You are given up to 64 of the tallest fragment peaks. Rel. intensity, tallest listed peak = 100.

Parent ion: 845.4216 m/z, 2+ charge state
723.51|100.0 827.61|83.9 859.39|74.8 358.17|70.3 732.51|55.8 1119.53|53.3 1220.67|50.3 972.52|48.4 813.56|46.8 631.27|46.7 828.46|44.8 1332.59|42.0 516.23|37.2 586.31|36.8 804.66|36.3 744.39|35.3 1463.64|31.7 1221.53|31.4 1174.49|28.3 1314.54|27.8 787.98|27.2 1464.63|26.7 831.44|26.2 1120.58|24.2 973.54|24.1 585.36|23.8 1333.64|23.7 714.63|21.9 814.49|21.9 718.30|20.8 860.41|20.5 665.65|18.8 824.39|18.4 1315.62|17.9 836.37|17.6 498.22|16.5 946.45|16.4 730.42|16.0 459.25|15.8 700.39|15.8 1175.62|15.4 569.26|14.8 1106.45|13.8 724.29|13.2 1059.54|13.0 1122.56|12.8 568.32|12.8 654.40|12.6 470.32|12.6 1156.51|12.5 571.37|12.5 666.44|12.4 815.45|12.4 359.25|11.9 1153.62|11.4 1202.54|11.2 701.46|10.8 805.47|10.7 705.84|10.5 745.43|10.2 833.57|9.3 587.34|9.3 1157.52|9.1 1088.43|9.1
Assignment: LIDQTM[Oxidation]IDLDGTPNK
Chance of being right: 0.99
Chemical formula: C71H120N18O27S; Theoretical neutral mass: 1688.8291 Da; Matched intensity: 58%; Cleavages seen: 10 of 14; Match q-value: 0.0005; Order taken from the database: D3-Q4, P13-K15
Interpreted peaks: 358.17 y3 | 459.25 y4 | 516.23 y5 | 631.27 y6 | 744.39 y7 | 859.39 y8 | 972.52 y9 | 1119.53 y10 | 1220.67 y11 | 1463.64 y13 | 732.51 y13++ | 470.32 b4 | 571.37 b5 | 718.30 b6 | 831.44 b7 | 946.45 b8 | 1059.54 b9 | 1174.49 b10 | 1332.59 b12 | 498.22 y5-H2O | 1202.54 y11-H2O | 700.39 b6-H2O | 1156.51 b10-H2O | 1314.54 b12-H2O | 836.37 precursor-H2O++ | 359.25 y3 M+1 | 745.43 y7 M+1 | 860.41 y8 M+1 | 973.54 y9 M+1 | 1120.58 y10 M+1 | 1175.62 b10 M+1 | 1221.53 y11 M+1 | 1333.64 b12 M+1 | 1464.63 y13 M+1

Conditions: The digest was prepared with trypsin. The mass spectrometer used was LTQ Orbitrap Velos, with CID as the fragmentation method. Low-resolution MS/MS; allow 0.5 m/z on fragment masses.